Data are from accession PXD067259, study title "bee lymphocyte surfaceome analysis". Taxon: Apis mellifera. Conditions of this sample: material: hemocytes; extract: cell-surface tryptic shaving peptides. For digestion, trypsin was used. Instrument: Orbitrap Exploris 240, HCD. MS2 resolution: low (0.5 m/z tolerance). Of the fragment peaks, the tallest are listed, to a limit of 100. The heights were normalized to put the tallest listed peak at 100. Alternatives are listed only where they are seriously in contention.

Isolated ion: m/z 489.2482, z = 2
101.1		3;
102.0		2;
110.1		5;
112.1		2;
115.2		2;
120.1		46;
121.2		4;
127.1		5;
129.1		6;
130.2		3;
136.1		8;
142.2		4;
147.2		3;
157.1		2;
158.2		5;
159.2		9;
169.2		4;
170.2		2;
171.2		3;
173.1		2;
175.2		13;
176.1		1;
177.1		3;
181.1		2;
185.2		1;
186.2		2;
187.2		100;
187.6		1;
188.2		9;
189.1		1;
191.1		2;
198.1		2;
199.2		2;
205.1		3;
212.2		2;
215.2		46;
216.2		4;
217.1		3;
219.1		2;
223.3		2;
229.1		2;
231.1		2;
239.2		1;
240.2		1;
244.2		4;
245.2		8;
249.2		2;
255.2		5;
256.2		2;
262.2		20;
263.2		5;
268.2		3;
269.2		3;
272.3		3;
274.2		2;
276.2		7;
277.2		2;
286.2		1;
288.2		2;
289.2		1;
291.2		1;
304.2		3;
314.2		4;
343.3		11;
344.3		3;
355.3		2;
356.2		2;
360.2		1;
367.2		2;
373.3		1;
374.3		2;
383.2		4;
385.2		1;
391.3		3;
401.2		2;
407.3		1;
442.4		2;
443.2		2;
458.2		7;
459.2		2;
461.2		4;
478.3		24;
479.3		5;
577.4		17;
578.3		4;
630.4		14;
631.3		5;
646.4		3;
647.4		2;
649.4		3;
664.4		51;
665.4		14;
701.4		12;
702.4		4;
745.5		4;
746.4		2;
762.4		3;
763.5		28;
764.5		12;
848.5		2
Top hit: DVVSVSESR
Assignment confidence: confident, 99%
Competing matches: none in contention
Modifications: none | Formula: C39H68N12O17 | Error: -0.7 ppm | Backbone bonds with an ion: 7 of 8 | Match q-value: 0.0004 | Protein match: Larval-specific very high density lipoprotein precursor (726182, A0A7M6UWP8) | Location: 275-283 | Organism: Apis mellifera | Measured neutral mass: 976.482 Da | Order not shown by the fragments: D1-V2
Identified fragments:
mz,ion
157.1,y1-H2O+
158.2,y1-NH3+
175.2,y1+
187.2,a2+
215.2,b2+
244.2,y2-H2O+
245.2,y2-NH3+
262.2,y2+
314.2,b3+
383.2,b4-H2O+
391.3,y3+
401.2,b4+
478.3,y4+
479.3,y4+ iso1
577.4,y5+
578.3,y5+ iso1
646.4,y6-H2O+
664.4,y6+
665.4,y6+ iso1
745.5,y7-H2O+
763.5,y7+
764.5,y7+ iso1